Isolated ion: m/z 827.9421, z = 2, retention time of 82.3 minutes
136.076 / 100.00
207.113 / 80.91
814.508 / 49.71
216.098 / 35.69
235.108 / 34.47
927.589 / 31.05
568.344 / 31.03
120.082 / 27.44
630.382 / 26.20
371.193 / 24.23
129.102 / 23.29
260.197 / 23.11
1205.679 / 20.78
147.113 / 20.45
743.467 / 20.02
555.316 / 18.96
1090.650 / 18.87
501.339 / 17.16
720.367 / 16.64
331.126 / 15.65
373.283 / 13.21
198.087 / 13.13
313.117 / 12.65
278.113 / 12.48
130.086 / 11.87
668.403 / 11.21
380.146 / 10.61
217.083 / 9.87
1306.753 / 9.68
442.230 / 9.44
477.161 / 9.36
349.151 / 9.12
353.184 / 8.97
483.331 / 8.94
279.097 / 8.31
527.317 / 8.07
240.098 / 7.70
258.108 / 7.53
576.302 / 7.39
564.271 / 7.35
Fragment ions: 147.113 is y1 +K; 260.197 is y2 +L; 373.283 is y3 +L; 501.339 is y4 +Q; 630.382 is y5 +E; 743.467 is y6 +I; 814.508 is y7 +A; 927.589 is y8 +I; 1090.650 is y9 +Y; 1205.679 is y10 +D; 235.108 is b2 +AY; 349.151 is b3 +N; 129.102 is y1-H2O; 130.086 is y1-NH3; 483.331 is y4-H2O; 207.113 is a2; 198.087 is internal NT-H2O; 216.098 is internal NT; 217.083 is internal TD; 240.098 is internal EQ-H2O; 258.108 is internal EQ; 278.113 is internal YN; 279.097 is internal DY; 313.117 is internal NTD-H2O; 331.126 is internal NTD; 353.184 is internal IEQ-H2O; 371.193 is internal IEQ; 380.146 is internal TDY; 442.230 is internal AIEQ; 136.076 is immonium Y
Rank 1: AYNTDYIAIEQLLK
Probability correct: 99%
Next best: nothing close
PTMs: none
Theoretical neutral mass: 1653.8614 Da
Error: +5.0 ppm
Intensity explained: 82%
Bonds covered: 12 of 13
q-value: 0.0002
Observed mass: 1653.870 Da

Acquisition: Proteins were cut into peptides with trypsin. The fragmentation method was HCD, and the measurements were made on Q Exactive.